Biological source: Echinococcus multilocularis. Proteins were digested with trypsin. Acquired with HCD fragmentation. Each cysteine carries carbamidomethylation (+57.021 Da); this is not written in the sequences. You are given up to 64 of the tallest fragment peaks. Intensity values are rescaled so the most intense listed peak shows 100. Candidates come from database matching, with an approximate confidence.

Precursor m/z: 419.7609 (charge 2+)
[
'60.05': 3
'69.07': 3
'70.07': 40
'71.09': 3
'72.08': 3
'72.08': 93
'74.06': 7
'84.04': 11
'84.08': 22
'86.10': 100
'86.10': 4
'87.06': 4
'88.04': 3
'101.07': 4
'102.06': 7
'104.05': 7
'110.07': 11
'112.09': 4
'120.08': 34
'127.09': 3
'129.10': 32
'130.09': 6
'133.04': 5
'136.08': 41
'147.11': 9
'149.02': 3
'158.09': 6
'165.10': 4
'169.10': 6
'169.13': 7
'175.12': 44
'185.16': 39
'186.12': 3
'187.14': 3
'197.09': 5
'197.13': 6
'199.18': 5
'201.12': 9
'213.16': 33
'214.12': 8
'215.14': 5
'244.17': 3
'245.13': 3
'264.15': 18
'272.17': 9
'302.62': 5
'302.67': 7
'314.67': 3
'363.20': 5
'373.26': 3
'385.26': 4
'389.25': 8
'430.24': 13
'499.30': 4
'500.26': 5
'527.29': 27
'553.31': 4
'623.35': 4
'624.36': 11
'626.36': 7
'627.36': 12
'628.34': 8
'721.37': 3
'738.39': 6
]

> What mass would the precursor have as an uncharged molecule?
Result 837.507 Da; calc: (m/z − 1.00728) × 2.

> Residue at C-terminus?
The residue is arginine (R).

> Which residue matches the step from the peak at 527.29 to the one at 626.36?
The gap comes to 99.07. The residue that fits is valine (V), residue mass 99.07.

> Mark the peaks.
y1 (175.12), y4 (430.24), y5 (527.29), y5(2+) (264.15), y6 (626.36), b2 (213.16), y1-NH3 (158.09), a2 (185.16), VP-CO internal (169.13), VP internal (197.13), imm S (60.05), imm P (70.07), imm V (72.08), imm L/I (86.10), imm R-NH3 (112.09)

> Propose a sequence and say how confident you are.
{"VLVPPSAR": "95%"}

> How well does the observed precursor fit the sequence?
The deviation from the calculated m/z of 419.7609 is 0.0 ppm.

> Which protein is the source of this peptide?
Aminopeptidase (EmuJ_001105200, A0A068YET6), residues 532 to 539 (shared; other genes: 1).

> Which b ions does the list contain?
b2.